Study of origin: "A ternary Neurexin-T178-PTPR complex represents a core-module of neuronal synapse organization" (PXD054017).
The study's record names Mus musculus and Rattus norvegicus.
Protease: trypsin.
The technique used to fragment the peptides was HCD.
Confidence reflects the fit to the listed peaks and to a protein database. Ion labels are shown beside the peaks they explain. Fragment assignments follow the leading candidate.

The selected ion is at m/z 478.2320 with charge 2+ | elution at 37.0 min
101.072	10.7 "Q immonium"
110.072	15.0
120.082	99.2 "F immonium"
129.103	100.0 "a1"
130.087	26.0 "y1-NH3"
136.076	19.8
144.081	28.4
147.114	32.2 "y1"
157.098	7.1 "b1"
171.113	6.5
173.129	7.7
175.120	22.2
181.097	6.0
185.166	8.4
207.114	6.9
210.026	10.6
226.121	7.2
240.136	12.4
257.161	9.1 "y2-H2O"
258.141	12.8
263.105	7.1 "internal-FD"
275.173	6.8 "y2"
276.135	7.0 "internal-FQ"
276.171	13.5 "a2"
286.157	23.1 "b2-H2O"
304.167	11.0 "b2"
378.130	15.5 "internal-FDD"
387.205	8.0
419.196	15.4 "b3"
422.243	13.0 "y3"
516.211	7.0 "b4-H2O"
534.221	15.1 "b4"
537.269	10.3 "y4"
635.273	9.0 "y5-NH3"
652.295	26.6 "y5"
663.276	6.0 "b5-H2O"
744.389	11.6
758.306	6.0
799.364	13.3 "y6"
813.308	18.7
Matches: {"(+27.99)-KFDDFQK": "90%"}
PTMs: formylation on the N-terminus
Theoretical neutral mass: 954.4447 Da
Explained intensity: 70%
Backbone bonds with an ion: 6 of 6
Neutral mass: 954.449 Da
Residues whose order the peaks leave open: none